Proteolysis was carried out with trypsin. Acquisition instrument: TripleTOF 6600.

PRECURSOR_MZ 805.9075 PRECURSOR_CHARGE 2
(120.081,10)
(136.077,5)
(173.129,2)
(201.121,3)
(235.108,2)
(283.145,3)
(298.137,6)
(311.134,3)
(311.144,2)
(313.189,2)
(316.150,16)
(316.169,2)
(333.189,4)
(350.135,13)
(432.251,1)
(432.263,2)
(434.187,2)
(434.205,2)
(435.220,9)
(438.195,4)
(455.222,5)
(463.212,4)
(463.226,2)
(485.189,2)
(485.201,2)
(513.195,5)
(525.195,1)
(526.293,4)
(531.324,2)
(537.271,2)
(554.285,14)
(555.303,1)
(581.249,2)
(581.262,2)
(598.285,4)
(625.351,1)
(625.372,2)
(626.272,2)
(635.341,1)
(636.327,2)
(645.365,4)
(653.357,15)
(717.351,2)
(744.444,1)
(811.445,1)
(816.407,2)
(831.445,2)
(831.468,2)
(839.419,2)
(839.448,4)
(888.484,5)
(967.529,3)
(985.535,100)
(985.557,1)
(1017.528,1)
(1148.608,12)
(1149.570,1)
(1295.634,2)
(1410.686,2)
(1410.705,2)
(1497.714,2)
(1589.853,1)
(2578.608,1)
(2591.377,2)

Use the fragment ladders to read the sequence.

The precursor ion (m/z 805.9075, charge 2+) has a neutral mass of 1609.800 Da.

Start at 19.018 (water plus a proton) and follow the y series from the C-terminus:
y2 333.189: +314.171 = a gap that fits K + W (order open)
y3 432.263: +99.074 = V
y4 531.324: +99.061 = V
y5 645.365: +114.041 = N
y6 744.444: +99.079 = V
y7 831.468: +87.024 = S
y8 888.484: +57.016 = G
y10 1148.608: +260.124 = a gap that fits L/I + M(+15.99), or P + Y (order open)
y12 1410.705: +262.097 = a gap that fits D + F, or M + M (order open)
Last y ion to MH+: 200.10 = a gap that fits L/I + S, or T + V (order open)

Series: b; read from: N-terminus; start: a proton (1.007):
b2 201.121: +200.114 = a gap that fits L/I + S, or T + V (order open)
b3 316.150: +115.029 = D
b4 463.212: +147.062 = F
b5 626.272: +163.060 = Y

Given the precursor mass, the b ion at 626.272 and the y ion at 888.484 break bonds that are 97.06 apart: P

So far the sequence reads {200.114}DFYPGSVNVV{314.171}, with masses in place of the unread parts.

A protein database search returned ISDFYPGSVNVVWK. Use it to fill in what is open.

IS weighs 200.116, for the gap of 200.114.
WK weighs 314.174, for the gap of 314.171.
Peptide mass: 1609.814 Da (calculated).

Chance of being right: 0.99
Explained peaks:
333.189 → y2
432.263 → y3
531.324 → y4
645.365 → y5
744.444 → y6
831.468 → y7
888.484 → y8
985.557 → y9
1148.608 → y10
1410.705 → y12
1497.714 → y13
201.121 → b2
316.150 → b3
463.212 → b4
626.272 → b5
316.169 → y2-NH3
967.529 → y9-H2O
298.137 → b3-H2O
173.129 → a2
435.220 → a4
598.285 → a5
455.222 → PGSVN internal
513.195 → SDFY internal
554.285 → PGSVNV internal
120.081 → F immonium
136.077 → Y immonium